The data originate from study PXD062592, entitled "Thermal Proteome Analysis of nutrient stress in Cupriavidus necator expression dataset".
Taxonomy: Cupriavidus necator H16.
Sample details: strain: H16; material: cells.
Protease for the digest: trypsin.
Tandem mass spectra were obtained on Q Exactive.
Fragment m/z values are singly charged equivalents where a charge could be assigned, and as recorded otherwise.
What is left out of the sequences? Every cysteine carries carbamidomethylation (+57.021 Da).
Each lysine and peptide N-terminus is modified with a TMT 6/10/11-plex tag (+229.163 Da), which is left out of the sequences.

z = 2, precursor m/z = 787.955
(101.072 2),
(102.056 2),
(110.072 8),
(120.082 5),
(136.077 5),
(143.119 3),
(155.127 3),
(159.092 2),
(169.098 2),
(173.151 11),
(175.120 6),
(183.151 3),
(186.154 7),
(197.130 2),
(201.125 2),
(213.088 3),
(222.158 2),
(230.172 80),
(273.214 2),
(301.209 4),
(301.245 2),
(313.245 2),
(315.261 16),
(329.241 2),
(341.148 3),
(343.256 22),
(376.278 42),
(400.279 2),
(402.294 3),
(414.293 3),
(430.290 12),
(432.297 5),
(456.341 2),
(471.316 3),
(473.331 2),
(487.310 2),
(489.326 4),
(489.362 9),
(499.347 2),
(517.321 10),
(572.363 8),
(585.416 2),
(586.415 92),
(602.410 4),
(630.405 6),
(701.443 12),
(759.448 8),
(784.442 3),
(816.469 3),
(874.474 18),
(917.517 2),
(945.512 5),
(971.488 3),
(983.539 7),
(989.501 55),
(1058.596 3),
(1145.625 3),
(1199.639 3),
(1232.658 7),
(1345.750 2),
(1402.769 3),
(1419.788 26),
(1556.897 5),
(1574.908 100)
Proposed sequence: LSSLEDDPLK [0.99]
Modifications: only the fixed ones | Formula: C64[13C]8H121N13[15N]2O23 | Monoisotopic mass: 1573.8969 Da | Matched intensity: 77% | Species: Cupriavidus necator | Stretches of unproven order: none
Peaks accounted for:
Imm-E: 102.056
int(SL): 201.125
int(DP): 213.088
cleaved tag: 230.172
a1: 315.261
b1: 343.256
y1: 376.278
a2: 402.294
b2: 430.290
a3: 489.326
y2: 489.362
b3: 517.321
y3: 586.415
a4: 602.410
b4: 630.405
y4: 701.443
b5: 759.448
y5: 816.469
b6: 874.474
y6: 945.512
b7-H2O: 971.488
b7: 989.501
y7: 1058.596
y8: 1145.625
b9: 1199.639
y9: 1232.658
prec: 1574.908